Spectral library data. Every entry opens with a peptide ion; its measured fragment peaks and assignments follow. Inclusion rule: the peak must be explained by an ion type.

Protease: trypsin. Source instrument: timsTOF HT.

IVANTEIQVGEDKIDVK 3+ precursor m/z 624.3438
501.77 35 y9 2+
529.95 30 y14 3+
553.62 31 y15 3+
565.81 65 y10 2+
628.32 35 b6
794.42 112 y14 2+
821.42 66 y15-NH3 2+
879.47 75 y16 2+
903.48 76 y8
1130.61 53 y10
1243.69 32 y11
1473.78 87 y13
1587.82 233 y14
1640.87 48 y15-H2O
1658.86 999 y15
1739.91 74 y16-H2O
Confidence in the match: very high, 99%

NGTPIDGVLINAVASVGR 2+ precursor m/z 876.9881
326.17 30 internal PID
331.21 22 y3
418.24 35 y4
482.26 33 internal PIDGV
489.28 68 y5
588.34 33 y6
595.34 31 internal PIDGVL
598.28 34 b6
637.29 27 b7-H2O
638.28 20 b7-NH3
659.38 29 y7
736.37 42 b8-H2O
737.36 43 b8-NH3
754.37 69 b8
773.42 132 y8
782.46 27 y16-H2O 2+
849.45 31 b9-H2O
867.45 57 b9
867.97 99 prec-H2O 2+
886.51 132 y9
962.51 33 b10-H2O
980.53 22 b10
999.60 59 y10
1098.67 18 y11
1155.68 72 y12
1270.71 29 y13
1462.85 18 y15-H2O
1480.85 999 y15
1481.85 16 y15 13C
1581.91 61 y16
Confidence in the match: very high, 99%

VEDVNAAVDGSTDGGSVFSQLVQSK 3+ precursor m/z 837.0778
344.15 50 b3
345.18 53 y3-NH3
362.20 183 y3
415.22 63 a4
443.21 90 b4
461.27 302 y4
557.26 101 b5
574.36 215 y5
628.29 248 b6
682.31 128 b7-NH3
699.33 304 b7
702.42 185 y6
781.37 118 b8-NH3
789.45 467 y7
798.40 379 b8
913.42 101 b9
936.52 999 y8
1035.58 145 y9
1039.47 58 b11-H2O
1452.73 95 y14
1456.62 98 b16-H2O
1474.64 73 b16
1555.69 157 b17-H2O
1711.81 182 y17
1720.77 55 b18
1810.89 119 y18
1917.86 53 b20-H2O
1952.96 51 y20
2048.94 142 b21
2067.00 73 y21
2509.19 51 prec
Confidence in the match: very high, 99%